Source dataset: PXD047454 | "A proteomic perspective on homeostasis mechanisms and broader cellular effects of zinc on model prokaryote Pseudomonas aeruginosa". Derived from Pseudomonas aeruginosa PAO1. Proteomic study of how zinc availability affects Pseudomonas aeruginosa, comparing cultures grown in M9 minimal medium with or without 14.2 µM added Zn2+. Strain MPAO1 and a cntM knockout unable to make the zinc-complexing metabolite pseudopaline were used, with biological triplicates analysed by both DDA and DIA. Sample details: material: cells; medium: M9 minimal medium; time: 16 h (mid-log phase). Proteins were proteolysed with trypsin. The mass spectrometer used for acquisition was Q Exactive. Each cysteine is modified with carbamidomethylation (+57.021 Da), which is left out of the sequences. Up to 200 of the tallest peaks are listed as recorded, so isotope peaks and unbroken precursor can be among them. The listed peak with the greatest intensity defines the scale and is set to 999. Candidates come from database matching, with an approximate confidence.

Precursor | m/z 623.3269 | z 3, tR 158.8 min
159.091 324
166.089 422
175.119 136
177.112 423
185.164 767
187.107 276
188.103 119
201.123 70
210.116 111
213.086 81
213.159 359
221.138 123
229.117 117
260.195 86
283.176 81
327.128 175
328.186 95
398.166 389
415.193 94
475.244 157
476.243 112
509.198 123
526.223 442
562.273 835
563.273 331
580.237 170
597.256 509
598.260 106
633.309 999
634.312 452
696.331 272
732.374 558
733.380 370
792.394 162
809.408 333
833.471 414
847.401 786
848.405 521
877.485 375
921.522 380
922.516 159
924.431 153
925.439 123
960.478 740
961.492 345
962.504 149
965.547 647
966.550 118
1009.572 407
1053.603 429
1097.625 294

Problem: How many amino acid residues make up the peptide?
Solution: Number of residues: 17.

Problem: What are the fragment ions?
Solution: y5 = 633.31; y4 = 562.27; y7 = 847.40; a2 = 185.16; y8 = 960.48; y6 = 732.37; y7 isotope = 848.41; int(PDNAQA) = 597.26; y5 isotope = 634.31; int(PDNAQ) = 526.22; int(PDNA) = 398.17; y6 isotope = 733.38; b2 = 213.16; b8 = 809.41; y4 isotope = 563.27; imm W = 159.09; int(PDN) = 327.13; b8-NH3 = 792.39; y3 = 475.24; y1 = 175.12; int(ID) = 229.12; int(PDNAQA) isotope = 598.26; int(VID) = 328.19; y7-H2O^2+ = 415.19; int(PD) = 213.09; int(ID-CO) = 201.12

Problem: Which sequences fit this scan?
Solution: VLPDNAQAVIDVASWNR (prob. 0.99)

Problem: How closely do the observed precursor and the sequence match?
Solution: Expected m/z 623.3269; deviation 0.0 ppm.

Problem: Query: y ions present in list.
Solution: y1, y3, y4, y5, y6, y7 and y8.

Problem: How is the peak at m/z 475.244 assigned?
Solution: Ion y3 is the peak at m/z 475.244: the last 3 residues (WNR), charge 1+.